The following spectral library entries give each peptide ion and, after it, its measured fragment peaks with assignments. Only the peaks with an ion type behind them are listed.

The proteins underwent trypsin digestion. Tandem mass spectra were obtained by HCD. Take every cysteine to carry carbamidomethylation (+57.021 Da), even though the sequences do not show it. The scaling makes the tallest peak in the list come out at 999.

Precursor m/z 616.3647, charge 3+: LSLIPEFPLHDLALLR
MZ=173.128 y=153 annotation=a2
MZ=175.119 y=108 annotation=y1
MZ=183.113 y=82 annotation=b2-H2O
MZ=183.149 y=41 annotation=internal-IP-CO
MZ=199.108 y=232 annotation=internal-PE-CO
MZ=201.123 y=241 annotation=b2
MZ=211.144 y=41 annotation=internal-IP
MZ=217.134 y=34 annotation=internal-FP-CO
MZ=227.102 y=719 annotation=internal-PE
MZ=245.129 y=51 annotation=internal-FP
MZ=296.197 y=762 annotation=b3-H2O
MZ=314.207 y=255 annotation=b3
MZ=374.171 y=292 annotation=internal-PEF
MZ=419.250 y=219 annotation=y7²⁺
MZ=463.231 y=45 annotation=internal-PLHD
MZ=471.227 y=41 annotation=internal-PEFP
MZ=472.324 y=83 annotation=y4
MZ=475.795 y=46 annotation=y8²⁺
MZ=524.319 y=377 annotation=y9²⁺
MZ=584.306 y=43 annotation=internal-PEFPL
MZ=585.408 y=268 annotation=y5
MZ=597.853 y=494 annotation=y10²⁺
MZ=653.368 y=51 annotation=y11-H2O²⁺
MZ=662.374 y=51 annotation=y11²⁺
MZ=700.435 y=278 annotation=y6
MZ=710.900 y=725 annotation=y12²⁺
MZ=767.446 y=45 annotation=y13²⁺
MZ=837.497 y=356 annotation=y7
MZ=950.576 y=177 annotation=y8
MZ=1047.630 y=999 annotation=y9
MZ=1194.700 y=199 annotation=y10
MZ=1323.740 y=62 annotation=y11
MZ=1420.798 y=128 annotation=y12
Reliability: 99%